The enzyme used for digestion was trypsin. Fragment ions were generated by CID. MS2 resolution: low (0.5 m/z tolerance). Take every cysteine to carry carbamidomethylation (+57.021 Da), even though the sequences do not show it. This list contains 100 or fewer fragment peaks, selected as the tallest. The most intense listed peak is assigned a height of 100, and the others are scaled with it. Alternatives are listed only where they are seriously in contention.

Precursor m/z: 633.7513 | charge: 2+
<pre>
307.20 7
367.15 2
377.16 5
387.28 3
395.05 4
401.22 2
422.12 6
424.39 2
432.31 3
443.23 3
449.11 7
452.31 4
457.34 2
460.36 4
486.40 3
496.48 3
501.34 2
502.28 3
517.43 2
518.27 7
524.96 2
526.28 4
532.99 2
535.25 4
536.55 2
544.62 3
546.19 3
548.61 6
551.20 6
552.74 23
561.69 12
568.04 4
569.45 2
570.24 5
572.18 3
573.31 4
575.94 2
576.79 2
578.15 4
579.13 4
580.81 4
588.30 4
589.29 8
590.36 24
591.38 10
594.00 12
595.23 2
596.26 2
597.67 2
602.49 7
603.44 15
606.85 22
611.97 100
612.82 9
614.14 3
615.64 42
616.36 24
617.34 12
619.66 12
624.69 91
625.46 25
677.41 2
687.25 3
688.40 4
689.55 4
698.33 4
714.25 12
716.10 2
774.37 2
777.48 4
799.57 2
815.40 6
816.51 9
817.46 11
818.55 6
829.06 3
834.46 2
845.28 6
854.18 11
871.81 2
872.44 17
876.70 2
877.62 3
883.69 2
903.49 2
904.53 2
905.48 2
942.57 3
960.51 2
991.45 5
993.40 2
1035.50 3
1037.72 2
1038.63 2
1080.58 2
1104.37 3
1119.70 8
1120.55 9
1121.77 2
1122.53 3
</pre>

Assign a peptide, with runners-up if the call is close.
[Carbamyl]-TSYGTYEDCK - probable, 90%

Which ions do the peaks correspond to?
y2 307.20
y3 422.12
y4 551.20
y5 714.25
y6 815.40
y7 872.44
y8 1035.50
y9 1122.53
y9^2+ 561.69
b4 452.31
b7 845.28
b9 1120.55
y9-H2O^2+ 552.74
b3-H2O 377.16
b5-H2O 535.25
b6-H2O 698.33
a3 367.15
a7 817.46
p-H2O^2+ 624.69

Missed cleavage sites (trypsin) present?
No missed cleavages.